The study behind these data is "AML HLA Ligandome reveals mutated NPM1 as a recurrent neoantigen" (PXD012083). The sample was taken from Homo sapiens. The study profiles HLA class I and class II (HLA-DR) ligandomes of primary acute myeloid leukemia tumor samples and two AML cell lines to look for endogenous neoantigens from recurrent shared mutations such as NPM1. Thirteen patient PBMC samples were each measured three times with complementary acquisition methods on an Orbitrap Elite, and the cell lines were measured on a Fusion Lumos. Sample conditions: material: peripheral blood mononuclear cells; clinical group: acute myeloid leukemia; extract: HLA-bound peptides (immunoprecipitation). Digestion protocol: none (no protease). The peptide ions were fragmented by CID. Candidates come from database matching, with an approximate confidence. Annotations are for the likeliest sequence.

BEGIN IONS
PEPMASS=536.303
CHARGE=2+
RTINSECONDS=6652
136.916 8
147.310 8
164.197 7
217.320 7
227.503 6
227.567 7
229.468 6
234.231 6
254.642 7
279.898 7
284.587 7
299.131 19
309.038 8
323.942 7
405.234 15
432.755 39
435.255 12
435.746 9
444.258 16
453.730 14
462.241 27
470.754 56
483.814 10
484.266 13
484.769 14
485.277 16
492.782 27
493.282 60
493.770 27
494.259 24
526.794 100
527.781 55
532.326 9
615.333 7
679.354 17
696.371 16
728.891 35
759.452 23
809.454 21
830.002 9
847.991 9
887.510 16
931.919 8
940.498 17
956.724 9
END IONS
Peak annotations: {"405.234": "b(7)^2+", "435.746": "y(7)-NH3^2+", "444.258": "y(7)^2+", "462.241": "b(8)-NH3^2+", "470.754": "b(8)^2+", "484.266": "y(8)-NH3^2+", "484.769": "y(8)-NH3^2+ iso1", "492.782": "y(8)^2+", "527.781": "p-NH3^2+", "532.326": "y(4)", "679.354": "b(6)-NH3", "696.371": "b(6)", "759.452": "y(6)", "809.454": "b(7)", "887.510": "y(7)", "940.498": "b(8)"}
Top hit: SPQNLRLML - confident, 99%
PTMs: none | Formula: C46H82N14O13S | Share of listed intensity explained: 42% | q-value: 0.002 | Species: Homo sapiens | Measured neutral mass: 1070.591 Da | Residues whose order the peaks leave open: N4-L5